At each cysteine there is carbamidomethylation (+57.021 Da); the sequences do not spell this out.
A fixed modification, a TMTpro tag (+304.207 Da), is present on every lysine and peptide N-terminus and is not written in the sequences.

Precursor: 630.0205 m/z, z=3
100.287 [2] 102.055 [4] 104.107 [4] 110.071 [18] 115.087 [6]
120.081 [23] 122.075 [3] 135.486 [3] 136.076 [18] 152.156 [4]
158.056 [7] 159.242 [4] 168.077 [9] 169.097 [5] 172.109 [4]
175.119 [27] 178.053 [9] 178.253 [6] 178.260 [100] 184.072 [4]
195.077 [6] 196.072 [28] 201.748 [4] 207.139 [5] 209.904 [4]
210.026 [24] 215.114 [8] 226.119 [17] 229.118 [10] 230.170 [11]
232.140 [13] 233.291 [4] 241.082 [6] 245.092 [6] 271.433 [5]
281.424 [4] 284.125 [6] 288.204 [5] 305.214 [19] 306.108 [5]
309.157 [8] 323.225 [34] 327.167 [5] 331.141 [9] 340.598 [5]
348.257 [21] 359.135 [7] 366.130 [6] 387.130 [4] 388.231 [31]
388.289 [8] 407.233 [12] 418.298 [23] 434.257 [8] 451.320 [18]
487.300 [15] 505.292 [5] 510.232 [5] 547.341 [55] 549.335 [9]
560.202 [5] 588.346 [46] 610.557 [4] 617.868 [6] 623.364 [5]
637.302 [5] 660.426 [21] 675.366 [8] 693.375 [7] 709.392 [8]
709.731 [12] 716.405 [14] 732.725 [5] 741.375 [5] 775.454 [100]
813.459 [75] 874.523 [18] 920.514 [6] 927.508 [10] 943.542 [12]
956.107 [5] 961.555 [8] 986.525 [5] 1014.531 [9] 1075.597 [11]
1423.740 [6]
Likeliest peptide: LEIDVSNPQTVGVGR
Probability: 99%
Modified residues: only the fixed ones
Chemical formula: C75[13C]7H139N21[15N]2O27
Theoretical neutral mass: 1887.0386 Da
Bonds covered: 13 of 14
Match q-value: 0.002
Measured neutral mass: 1887.040 Da
Assigned peaks: b4 775.454, y8 813.459, b2 547.341, y6 588.346, y4 388.231, y1 175.119, b1 418.298, b3 660.426, whole tag 305.214, b5 874.523, int PQ 226.119, y5 487.300, y7 716.405, y2 232.140, y8²⁺ 407.233, b6-H2O 943.542, b7 1075.597, int ID 229.118, y9 927.508, y10 1014.531, int PQT-H2O 309.157, b6 961.555, y2-NH3 215.114, int PQT 327.167, imm E 102.055

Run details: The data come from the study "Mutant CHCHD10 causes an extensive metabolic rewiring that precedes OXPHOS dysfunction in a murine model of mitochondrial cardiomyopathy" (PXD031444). The sample was obtained from Mus musculus. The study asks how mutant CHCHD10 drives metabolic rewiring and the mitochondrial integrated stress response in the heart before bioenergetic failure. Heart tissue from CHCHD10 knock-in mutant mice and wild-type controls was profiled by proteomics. The sample: material: heart. Protein cleavage by trypsin. Instrument: Orbitrap Fusion Lumos (fragmentation by HCD).